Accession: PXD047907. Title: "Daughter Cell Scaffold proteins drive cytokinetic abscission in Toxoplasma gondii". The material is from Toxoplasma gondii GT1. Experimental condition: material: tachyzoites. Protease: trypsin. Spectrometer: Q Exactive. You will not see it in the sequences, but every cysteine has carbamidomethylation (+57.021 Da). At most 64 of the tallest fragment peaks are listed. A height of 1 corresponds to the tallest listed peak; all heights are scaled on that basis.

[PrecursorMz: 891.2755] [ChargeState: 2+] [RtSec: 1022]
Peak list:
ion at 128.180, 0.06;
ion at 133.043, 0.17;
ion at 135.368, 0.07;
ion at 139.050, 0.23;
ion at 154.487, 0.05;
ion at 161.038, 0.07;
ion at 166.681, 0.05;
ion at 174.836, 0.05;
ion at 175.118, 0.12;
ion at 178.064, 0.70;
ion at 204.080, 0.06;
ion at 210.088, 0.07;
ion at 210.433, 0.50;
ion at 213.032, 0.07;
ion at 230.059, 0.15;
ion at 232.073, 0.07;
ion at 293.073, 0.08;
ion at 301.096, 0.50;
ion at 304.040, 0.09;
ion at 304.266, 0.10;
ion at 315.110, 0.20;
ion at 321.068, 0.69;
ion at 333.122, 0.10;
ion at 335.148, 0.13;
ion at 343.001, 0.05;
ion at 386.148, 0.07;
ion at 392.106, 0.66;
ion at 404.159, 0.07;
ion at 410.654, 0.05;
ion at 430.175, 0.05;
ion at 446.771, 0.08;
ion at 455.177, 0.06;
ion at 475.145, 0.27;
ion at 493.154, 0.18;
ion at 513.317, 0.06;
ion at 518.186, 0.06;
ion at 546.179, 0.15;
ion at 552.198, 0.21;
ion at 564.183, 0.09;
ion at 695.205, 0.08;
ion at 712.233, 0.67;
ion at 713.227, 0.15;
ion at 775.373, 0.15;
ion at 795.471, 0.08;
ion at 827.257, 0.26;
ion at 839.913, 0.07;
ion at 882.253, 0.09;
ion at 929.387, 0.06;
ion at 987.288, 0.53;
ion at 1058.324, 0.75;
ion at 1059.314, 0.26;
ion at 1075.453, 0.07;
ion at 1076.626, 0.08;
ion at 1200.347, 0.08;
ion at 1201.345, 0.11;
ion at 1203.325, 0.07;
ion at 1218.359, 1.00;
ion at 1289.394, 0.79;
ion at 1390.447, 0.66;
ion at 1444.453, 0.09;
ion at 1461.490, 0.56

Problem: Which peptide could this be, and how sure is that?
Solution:
1. CCATACACDCGCCR: 0.99

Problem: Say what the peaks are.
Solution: 175.118: y(1) | 335.148: y(2) | 552.198: y(4) | 712.233: y(5) | 827.257: y(6) | 987.288: y(7) | 1058.324: y(8) | 1218.359: y(9) | 1289.394: y(10) | 1390.447: y(11) | 1461.490: y(12) | 321.068: b(2) | 392.106: b(3) | 493.154: b(4) | 564.183: b(5) | 695.205: y(5)-NH3 | 1200.347: y(9)-H2O | 1201.345: y(9)-NH3 | 1444.453: y(12)-NH3 | 475.145: b(4)-H2O | 546.179: b(5)-H2O | 133.043: a(1) | 293.073: a(2) | 882.253: parent-H2O++ | 204.080: int(CA-CO) | 232.073: int(CA) | 315.110: int(CAT-H2O) | 333.122: int(CAT) | 404.159: int(CATA)